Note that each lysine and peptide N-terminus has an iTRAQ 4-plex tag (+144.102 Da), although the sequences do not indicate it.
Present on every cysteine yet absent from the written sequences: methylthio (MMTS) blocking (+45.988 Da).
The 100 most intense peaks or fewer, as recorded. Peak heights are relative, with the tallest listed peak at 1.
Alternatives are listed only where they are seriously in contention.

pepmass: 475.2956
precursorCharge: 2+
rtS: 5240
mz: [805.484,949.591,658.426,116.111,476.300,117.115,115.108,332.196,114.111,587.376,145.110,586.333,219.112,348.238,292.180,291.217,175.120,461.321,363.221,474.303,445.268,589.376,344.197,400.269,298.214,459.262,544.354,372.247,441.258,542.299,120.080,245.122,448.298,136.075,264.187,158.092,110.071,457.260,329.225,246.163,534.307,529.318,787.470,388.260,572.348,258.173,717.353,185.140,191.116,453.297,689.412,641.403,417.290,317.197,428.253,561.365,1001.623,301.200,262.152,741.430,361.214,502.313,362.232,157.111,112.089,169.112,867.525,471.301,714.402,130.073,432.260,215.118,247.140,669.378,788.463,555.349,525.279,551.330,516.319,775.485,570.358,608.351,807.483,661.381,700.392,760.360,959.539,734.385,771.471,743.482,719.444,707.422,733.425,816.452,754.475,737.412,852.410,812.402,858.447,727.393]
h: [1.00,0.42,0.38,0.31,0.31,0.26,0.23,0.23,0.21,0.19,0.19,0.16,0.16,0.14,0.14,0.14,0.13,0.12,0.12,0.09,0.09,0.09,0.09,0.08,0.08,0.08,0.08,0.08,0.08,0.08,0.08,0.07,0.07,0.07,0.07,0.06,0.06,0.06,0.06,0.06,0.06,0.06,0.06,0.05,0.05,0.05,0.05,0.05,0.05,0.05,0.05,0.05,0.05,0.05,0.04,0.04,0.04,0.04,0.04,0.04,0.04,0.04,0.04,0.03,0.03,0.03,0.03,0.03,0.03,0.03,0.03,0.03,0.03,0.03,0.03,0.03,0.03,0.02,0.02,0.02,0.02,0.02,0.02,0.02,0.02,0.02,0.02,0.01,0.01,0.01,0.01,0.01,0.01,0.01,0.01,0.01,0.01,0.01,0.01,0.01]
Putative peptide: FALLVSR (prob. 0.99)
Modifications: only the fixed ones
Formula: C42[13C]3H76N11[15N]O10
Theoretical neutral mass: 948.5878 Da
Cleavages seen: 5 of 6
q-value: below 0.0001
Organism: Acidithiobacillus ferrooxidans
Residues whose order the peaks leave open: none
Fragment ions:
imm(R-NH3): 112.09
reporter ion: 114.11
reporter ion: 115.11
reporter ion: 116.11
reporter ion: 117.12
imm(F): 120.08
intact tag: 145.11
y1-H2O: 157.11
y1-NH3: 158.09
y1: 175.12
y2-NH3: 245.12
y2: 262.15
a1: 264.19
b1: 292.18
int ALL: 298.21
y3-NH3: 344.20
y3: 361.21
b2: 363.22
a3: 448.30
y5-NH3: 570.36
y5: 587.38
b4: 589.38
y6-NH3: 641.40
y6: 658.43
b6: 775.49

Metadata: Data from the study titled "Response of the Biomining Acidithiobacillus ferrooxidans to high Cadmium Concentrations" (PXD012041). Organism(s): Acidithiobacillus ferrooxidans ATCC 53993. Conditions of this sample: strain: ATCC 53993; material: cells; itraq mix: control (114), adapted to 100 mM CdSO4 (115), 60 min shock in 75 mM CdSO4 (116). Protease: trypsin. MS/MS acquired on TripleTOF 5600.